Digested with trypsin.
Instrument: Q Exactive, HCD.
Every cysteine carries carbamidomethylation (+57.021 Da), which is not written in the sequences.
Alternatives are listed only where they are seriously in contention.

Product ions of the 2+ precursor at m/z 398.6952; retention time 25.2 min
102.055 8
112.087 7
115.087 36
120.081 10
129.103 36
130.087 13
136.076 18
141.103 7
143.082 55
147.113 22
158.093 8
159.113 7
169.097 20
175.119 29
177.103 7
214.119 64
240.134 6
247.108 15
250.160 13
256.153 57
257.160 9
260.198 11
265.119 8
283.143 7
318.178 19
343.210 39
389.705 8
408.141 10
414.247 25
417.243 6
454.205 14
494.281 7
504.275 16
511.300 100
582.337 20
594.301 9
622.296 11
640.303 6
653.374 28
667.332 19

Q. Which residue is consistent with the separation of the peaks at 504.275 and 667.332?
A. The two peaks differ by 163.057; this matches tyrosine (Y), residue mass 163.063.

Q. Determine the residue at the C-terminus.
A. Lysine, written K.

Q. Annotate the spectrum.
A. 102.06 a1, 129.10 y1-H2O, 130.09 y1-NH3, 136.08 immonium Y, 147.11 y1, 265.12 a2, 318.18 y3, 417.24 y4, 504.28 y5, 667.33 y6

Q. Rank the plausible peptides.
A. EYSVGNK
Estimated confidence: 99%

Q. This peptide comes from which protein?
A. FACT complex subunit SSRP1 (SSRP1, Q04678, Gallus gallus), residues 611 to 617 (shared; other genes: 1).